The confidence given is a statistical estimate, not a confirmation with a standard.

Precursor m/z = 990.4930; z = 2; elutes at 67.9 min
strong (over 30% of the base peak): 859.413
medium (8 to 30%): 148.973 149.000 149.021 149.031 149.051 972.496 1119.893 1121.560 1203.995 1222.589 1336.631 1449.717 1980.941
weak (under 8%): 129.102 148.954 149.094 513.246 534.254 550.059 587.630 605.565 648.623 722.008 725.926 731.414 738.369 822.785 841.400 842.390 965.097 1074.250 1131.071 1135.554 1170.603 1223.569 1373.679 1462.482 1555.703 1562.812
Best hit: AMAGSILNSYIPLDKEGNS
Chance of being right: 0.90
Mods: none | Chemical formula: C85H138N22O30S | Bonds covered: 8 of 18 | Source protein: RBR-type E3 ubiquitin transferase (RNF19A, E1BIP5) | Location: 595-613 | Protein's organism: Bos taurus | Neutral mass: 1978.971 Da
Peak identities:
534.254 → y5
859.413 → y8
972.496 → y9
1135.554 → y10
1222.589 → y11
1336.631 → y12
1449.717 → y13
1562.812 → y14
1121.560 → b11
841.400 → y8-H2O
842.390 → y8-NH3
513.246 → b6-H2O

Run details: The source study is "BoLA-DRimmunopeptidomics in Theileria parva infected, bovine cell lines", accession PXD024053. The sample analysed here came from Bos taurus. These are peptides measured without any protease digest.